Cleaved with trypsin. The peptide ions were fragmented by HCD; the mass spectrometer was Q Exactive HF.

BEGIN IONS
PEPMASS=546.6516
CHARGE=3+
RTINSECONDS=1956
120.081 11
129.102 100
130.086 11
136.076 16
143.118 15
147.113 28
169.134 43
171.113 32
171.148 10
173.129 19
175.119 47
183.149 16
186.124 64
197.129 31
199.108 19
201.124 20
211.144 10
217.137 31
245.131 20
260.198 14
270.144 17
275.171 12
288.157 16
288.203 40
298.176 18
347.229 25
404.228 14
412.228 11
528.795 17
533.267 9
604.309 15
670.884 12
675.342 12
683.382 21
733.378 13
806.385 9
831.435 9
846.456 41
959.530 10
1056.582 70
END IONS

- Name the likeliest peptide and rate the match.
  TPVVGKPLYGTLHGAK
Estimated probability: 99%

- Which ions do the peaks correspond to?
  y1-H2O = 129.102, y10 = 1056.582, a2 = 171.113, y1 = 147.113, y7 = 683.382, y2-NH3 = 201.124, b2 = 199.108, b3 = 298.176, y10^2 = 528.795, imm Y = 136.076, y3 = 275.171, y13^2 = 670.884, y1-NH3 = 130.086, y4 = 412.228, y9 = 959.530

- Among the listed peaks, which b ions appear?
  b2 and b3.